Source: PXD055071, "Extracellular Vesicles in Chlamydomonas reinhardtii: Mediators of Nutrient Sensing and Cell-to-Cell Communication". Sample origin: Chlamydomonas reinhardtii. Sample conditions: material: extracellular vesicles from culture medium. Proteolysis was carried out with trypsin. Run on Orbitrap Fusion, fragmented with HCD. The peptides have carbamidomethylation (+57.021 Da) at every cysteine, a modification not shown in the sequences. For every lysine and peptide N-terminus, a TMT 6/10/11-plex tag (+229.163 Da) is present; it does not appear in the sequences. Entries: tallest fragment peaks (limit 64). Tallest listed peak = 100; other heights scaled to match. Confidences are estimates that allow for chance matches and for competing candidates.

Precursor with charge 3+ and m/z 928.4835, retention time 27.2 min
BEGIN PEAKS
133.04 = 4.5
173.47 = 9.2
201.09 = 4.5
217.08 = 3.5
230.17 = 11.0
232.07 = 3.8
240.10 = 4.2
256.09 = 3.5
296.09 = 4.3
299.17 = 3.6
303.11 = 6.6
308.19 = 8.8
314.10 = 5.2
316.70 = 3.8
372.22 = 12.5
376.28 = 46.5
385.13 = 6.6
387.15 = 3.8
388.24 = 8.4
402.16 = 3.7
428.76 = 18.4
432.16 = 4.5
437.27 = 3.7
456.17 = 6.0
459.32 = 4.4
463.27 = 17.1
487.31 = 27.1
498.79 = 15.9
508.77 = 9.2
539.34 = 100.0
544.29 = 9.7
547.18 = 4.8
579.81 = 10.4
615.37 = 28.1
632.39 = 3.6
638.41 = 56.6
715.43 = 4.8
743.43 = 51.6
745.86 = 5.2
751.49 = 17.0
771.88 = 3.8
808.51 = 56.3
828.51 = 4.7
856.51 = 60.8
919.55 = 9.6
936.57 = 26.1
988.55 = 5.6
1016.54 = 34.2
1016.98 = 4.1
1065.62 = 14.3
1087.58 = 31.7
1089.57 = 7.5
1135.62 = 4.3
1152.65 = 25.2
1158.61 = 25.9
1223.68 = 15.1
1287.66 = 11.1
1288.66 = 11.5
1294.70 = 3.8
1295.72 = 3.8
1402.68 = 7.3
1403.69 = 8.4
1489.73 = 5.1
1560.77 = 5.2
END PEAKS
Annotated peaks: 133.04 = imm(C(cam)); 201.09 = int. AE; 217.08 = int. SE; 230.17 = whole tag; 232.07 = int. CA; 299.17 = int. AVQ; 303.11 = int. CAA; 376.28 = y1; 387.15 = int. AAED; 388.24 = b2; 402.16 = int. SEQG; 432.16 = int. CAAE; 459.32 = a3; 487.31 = b3; 539.34 = y2; 615.37 = b4; 638.41 = y3; 715.43 = a5; 743.43 = b5; 751.49 = y4; 808.51 = y5; 828.51 = a6; 856.51 = b6; 919.55 = y6-NH3; 936.57 = y6; 988.55 = a7; 1016.54 = b7; 1065.62 = y7; 1087.58 = b8; 1135.62 = y8-NH3; 1152.65 = y8; 1158.61 = b9; 1223.68 = y9; 1287.66 = b10; 1288.66 = b10 iso1; 1402.68 = b11; 1403.69 = b11 iso1; 1489.73 = b12
Possible peptides:
#1 SAVQQLCAAEDSAASEQGLVYK (very high)
Monoisotopic mass: 2782.4213 Da; Error: +2.6 ppm; Intensity explained: 80%; Protein match: Golgi apparatus protein 1 (CHLRE_12g503500v5, A0A2K3D338); Residues whose order the peaks leave open: S1-A2